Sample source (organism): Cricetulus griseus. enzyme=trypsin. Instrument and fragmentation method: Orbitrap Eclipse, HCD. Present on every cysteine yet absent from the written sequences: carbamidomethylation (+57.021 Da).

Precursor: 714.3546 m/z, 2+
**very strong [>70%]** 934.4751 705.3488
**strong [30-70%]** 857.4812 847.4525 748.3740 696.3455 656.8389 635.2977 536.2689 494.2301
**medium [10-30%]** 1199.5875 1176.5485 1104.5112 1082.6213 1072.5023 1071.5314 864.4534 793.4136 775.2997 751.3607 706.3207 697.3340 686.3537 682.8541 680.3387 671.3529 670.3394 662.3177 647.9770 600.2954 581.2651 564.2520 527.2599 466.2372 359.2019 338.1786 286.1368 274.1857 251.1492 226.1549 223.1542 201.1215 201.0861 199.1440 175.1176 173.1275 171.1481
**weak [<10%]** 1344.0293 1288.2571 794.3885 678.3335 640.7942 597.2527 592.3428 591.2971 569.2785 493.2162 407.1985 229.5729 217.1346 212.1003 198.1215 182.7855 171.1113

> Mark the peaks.
175.12 is y1 | 493.22 is y4 | 564.25 is y5 | 635.30 is y6 | 748.37 is y7 | 847.45 is y8 | 934.48 is y9 | 1071.53 is y10 | 536.27 is y10++ | 1199.59 is y12 | 600.30 is y12++ | 656.84 is y13++ | 286.14 is b3 | 494.23 is b5 | 581.27 is b6 | 680.34 is b7 | 793.41 is b8 | 864.45 is b9 | 527.26 is y10-H2O++ | 591.30 is y12-H2O++ | 662.32 is b7-H2O | 201.12 is a2 | 466.24 is a5 | 705.35 is precursor-H2O++ | 171.11 is int. LG

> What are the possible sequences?
DLGAHSVLAASCAR
Posterior probability: 0.99

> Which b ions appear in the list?
b3, b5, b6, b7, b8 and b9.